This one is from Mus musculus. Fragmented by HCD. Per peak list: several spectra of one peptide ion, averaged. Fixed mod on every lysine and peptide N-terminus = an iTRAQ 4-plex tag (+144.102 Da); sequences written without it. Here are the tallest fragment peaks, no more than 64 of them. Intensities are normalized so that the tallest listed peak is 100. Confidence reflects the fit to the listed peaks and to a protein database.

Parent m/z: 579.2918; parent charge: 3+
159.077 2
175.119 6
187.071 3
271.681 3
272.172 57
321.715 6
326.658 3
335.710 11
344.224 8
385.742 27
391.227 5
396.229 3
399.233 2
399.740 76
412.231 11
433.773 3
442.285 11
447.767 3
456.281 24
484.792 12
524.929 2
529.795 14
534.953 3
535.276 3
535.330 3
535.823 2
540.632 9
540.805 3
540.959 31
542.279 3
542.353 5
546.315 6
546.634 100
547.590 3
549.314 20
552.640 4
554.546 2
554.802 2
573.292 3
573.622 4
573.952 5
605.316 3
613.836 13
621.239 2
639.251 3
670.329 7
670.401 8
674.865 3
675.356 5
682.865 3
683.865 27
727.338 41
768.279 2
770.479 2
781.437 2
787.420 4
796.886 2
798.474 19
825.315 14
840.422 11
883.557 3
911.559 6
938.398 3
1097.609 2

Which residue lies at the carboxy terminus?
It is arginine (R).

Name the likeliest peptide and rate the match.
RIQQQLGEEAS[Phospho]PR (prob. 0.99)

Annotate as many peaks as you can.
  159.077 internal GE-CO
  175.119 y1
  187.071 internal GE
  271.681 b3^2
  272.172 y2
  335.710 b4^2
  391.227 b5-NH3^2
  399.740 b5^2
  412.231 y4-H3PO4
  447.767 b6-NH3^2
  456.281 b6^2
  484.792 b7^2
  540.805 b8-NH3^2
  542.353 b3
  546.634 precursor-H3PO4^3
  549.314 b8^2
  573.292 precursor-H2O^3
  573.622 precursor-NH3^3
  573.952 precursor-NH3^3 13C
  605.316 b9-NH3^2
  613.836 b9^2
  621.239 y5-H2O
  639.251 y5
  683.865 b11-H3PO4^2
  727.338 y7-H3PO4
  770.479 a5
  798.474 b5
  825.315 y7
  840.422 y8-H3PO4
  883.557 a6
  911.559 b6
  938.398 y8

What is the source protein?
Rho guanine nucleotide exchange factor 40 (Arhgef40, Q3UPH7), residues 949 to 961.